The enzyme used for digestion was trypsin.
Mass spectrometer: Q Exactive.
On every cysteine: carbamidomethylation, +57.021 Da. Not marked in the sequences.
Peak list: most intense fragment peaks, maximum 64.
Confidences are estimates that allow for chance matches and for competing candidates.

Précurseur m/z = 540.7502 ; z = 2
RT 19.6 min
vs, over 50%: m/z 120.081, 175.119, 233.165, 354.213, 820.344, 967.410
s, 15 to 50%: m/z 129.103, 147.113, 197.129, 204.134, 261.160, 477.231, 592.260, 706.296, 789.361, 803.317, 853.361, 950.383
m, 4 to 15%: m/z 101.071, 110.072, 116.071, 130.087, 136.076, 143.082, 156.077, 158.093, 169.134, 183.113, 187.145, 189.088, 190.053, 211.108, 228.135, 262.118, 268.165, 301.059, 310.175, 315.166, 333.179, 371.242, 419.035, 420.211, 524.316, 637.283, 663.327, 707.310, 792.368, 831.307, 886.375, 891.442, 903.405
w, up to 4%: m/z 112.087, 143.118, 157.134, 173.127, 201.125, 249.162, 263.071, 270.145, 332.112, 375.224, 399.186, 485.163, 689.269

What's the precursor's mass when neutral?
With 1.00728 as the proton mass, (m/z − 1.00728) × 2 = 1079.486 Da.

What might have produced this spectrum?
IFNNDGSEGK
Match probability: 0.99

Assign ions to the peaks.
120.081 -> F immonium; 129.103 -> y1-H2O; 130.087 -> y1-NH3; 147.113 -> y1; 204.134 -> y2; 233.165 -> a2; 261.160 -> b2; 262.118 -> int(FN); 315.166 -> y3-H2O; 333.179 -> y3; 420.211 -> y4; 477.231 -> y5; 592.260 -> y6; 689.269 -> y7-NH3; 706.296 -> y7; 803.317 -> y8-NH3; 820.344 -> y8; 950.383 -> y9-NH3; 967.410 -> y9

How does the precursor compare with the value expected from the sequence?
Theoretical m/z 540.7515; mass error -2.3 ppm.

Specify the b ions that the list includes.
b2.

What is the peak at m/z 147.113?
m/z 147.113 is due to y1, that is, the last residue (K), charge 1+.

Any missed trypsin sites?
It has none.